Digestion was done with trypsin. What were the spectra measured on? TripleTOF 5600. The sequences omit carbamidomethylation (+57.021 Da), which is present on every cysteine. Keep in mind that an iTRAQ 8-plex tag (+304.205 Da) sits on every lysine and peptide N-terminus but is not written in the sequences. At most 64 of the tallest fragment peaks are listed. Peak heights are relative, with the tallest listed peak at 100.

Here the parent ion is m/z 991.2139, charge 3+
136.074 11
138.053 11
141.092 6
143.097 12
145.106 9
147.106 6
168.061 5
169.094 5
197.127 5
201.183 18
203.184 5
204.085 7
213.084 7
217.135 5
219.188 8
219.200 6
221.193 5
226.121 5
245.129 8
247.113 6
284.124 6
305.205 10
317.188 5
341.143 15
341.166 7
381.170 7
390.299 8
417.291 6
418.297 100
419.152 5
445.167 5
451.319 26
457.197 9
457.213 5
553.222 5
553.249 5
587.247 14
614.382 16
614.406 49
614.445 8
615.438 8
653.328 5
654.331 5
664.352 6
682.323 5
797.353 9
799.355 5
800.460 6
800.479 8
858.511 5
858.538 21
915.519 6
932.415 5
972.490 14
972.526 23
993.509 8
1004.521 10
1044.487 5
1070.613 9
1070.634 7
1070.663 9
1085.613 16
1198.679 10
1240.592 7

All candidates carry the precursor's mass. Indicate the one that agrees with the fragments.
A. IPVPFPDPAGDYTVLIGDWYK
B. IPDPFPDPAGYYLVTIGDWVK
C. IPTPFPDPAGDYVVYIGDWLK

Option A. For the b and y ions, the match counts are 7 for A, 2 for B and 3 for C.

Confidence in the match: almost certain, 99%
Ions assigned: {"451.319": "y1", "614.382": "y2", "800.460": "y3", "1198.679": "y7", "418.297": "b1", "858.538": "b5", "1070.613": "b7", "390.299": "a1", "197.127": "int(PV)", "217.135": "int(PF-CO)", "226.121": "int(PAG)", "245.129": "int(PF)", "284.124": "int(DPA)", "341.143": "int(DPAG)", "553.222": "int(PDPAGD)", "653.328": "int(PVPFPD)", "136.074": "imm Y"}